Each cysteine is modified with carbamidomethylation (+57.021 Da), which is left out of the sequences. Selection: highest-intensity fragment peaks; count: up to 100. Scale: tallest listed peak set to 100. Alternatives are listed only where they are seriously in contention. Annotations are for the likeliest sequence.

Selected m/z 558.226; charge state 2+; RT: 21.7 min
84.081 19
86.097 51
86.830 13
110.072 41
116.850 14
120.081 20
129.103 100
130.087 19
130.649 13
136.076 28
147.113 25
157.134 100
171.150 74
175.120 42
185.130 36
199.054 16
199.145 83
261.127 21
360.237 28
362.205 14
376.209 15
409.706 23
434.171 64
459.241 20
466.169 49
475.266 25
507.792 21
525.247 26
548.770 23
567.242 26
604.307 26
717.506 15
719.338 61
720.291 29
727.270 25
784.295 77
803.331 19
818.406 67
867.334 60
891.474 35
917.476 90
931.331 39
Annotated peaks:
| m/z | ion |
|---|---|
| 175.120 | y1 |
| 567.242 | y4 |
| 727.270 | y5 |
| 784.295 | y6 |
| 931.331 | y7 |
| 466.169 | y7 2+ |
| 185.130 | b2 |
| 720.291 | y6-CH4SO |
| 867.334 | y7-CH4SO |
| 434.171 | y7-CH4SO 2+ |
| 157.134 | a2 |
| 86.097 | immonium L/I |
Possible sequences:
1. ALM[Oxidation]GCNM[Oxidation]MR (confidence 50%)
2. ALM[Oxidation]GCNMM[Oxidation]R (confidence 50%)
Localization is not certain.
Protein: DNA-directed RNA polymerase (rpoB, K4LMZ7) | Residues: 631-639 | Protein's organism: Prevotella intermedia | Neutral mass: 1114.437 Da

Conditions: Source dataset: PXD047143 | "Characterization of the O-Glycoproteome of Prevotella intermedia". Source species: Prevotella intermedia ATCC 25611 = DSM 20706. Sample details: strain: ATCC 25611. Digestion: trypsin. The peptides were measured on Orbitrap Fusion Lumos.